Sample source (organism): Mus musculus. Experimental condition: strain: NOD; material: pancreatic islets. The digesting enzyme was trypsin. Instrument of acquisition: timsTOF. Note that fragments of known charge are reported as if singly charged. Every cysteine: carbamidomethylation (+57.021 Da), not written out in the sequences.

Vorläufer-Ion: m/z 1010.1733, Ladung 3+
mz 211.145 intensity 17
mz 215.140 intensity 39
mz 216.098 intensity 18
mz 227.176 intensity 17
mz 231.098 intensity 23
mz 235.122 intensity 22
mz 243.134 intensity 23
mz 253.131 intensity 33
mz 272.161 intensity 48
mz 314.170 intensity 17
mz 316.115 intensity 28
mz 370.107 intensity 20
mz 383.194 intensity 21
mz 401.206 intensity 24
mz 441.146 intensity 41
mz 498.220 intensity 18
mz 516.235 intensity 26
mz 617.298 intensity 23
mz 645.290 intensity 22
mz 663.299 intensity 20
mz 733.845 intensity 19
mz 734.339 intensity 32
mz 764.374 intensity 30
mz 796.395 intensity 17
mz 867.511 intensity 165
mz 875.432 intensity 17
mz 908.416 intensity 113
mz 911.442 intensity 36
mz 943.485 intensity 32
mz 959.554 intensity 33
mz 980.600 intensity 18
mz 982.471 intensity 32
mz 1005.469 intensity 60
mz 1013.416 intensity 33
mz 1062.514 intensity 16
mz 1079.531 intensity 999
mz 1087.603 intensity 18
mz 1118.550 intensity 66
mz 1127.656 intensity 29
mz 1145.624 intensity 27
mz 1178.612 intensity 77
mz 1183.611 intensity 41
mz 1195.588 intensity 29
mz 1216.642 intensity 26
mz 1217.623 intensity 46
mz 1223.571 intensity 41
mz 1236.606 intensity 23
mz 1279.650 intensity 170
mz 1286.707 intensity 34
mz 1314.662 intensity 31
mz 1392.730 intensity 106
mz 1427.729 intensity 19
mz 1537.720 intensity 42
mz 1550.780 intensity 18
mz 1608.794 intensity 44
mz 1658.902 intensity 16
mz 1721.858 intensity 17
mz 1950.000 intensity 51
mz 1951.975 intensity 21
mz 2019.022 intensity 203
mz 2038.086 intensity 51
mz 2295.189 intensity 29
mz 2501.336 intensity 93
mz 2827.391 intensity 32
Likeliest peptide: SLAEDFAEQPIKDAVITVPAFFNQAER, carrying a sodium ion in place of a proton (+21.982 Da) at an undetermined site
Conf.: fairly confident
From protein: Hypoxia up-regulated protein 1 (Hyou1, Q9JKR6)
Organism: Mus musculus
Measured neutral mass: 3027.498 Da
Assignments: 211.145 is internal PI; 215.140 is internal IT; 272.161 is b3; 314.170 is internal LAE; 316.115 is internal AED; 383.194 is b4-H2O; 401.206 is b4; 498.220 is b5-H2O; 516.235 is b5; 617.298 is y5; 645.290 is b6-H2O; 663.299 is b6; 733.845 is b13++; 734.339 is b7; 764.374 is y6; 875.432 is b16++; 911.442 is y7; 982.471 is y8; 1013.416 is b9; 1062.514 is y9-NH3; 1079.531 is y9; 1178.612 is y10; 1183.611 is y21++; 1223.571 is b11; 1279.650 is y11; 1314.662 is y23++; 1392.730 is y12; 1427.729 is b26++; 1537.720 is b14; 1950.000 is b18; 2295.189 is y20